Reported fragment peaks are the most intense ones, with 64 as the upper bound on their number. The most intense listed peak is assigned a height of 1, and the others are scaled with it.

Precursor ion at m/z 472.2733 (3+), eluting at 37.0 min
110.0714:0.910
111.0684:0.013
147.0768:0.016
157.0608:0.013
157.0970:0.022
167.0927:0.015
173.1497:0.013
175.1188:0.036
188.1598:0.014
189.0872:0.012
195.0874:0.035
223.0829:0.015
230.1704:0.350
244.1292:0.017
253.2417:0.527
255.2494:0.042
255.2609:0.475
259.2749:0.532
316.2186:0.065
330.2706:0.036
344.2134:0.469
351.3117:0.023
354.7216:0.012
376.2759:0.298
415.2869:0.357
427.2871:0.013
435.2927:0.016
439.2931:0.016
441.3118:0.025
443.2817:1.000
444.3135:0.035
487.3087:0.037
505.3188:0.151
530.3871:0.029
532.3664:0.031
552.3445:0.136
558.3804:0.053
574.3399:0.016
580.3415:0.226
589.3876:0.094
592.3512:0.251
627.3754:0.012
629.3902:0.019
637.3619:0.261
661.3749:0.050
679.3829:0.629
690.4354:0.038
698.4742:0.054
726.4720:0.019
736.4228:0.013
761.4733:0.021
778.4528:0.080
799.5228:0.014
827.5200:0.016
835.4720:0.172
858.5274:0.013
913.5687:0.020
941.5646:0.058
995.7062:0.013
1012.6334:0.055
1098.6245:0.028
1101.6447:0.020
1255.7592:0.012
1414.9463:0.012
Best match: (tmt)-NVHGVSSEK(tmt)
P(correct): 0.99
Chemical formula: C55[13C]8H105N15[15N]2O19; Error: -0.1 ppm; Share of listed intensity explained: 69%; Cleavages seen: 8 of 8; Order not fixed by the main ion series: none
Peak identities: 376.2759 is y1; 505.3188 is y2; 592.3512 is y3; 679.3829 is y4; 778.4528 is y5; 835.4720 is y6; 344.2134 is b1; 443.2817 is b2; 580.3415 is b3; 637.3619 is b4; 487.3087 is y2-H2O; 574.3399 is y3-H2O; 661.3749 is y4-H2O; 316.2186 is a1; 415.2869 is a2; 552.3445 is a3; 157.0970 is internal GV; 167.0927 is internal HG-CO; 195.0874 is internal HG; 244.1292 is internal GVS; 110.0714 is imm. H; 230.1704 is tag ion

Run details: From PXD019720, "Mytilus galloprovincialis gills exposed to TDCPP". This one is from Mytilus galloprovincialis. Sample conditions: run type: fraction series; material: gills; mixed conditions: control, solvent control (acetone) and TDCPP 10 µg/L at 7 and 28 days; extract: high pH reversed-phase peptide fraction; fraction: fraction 6. Proteins were proteolysed with trypsin. Run on LTQ Orbitrap Elite.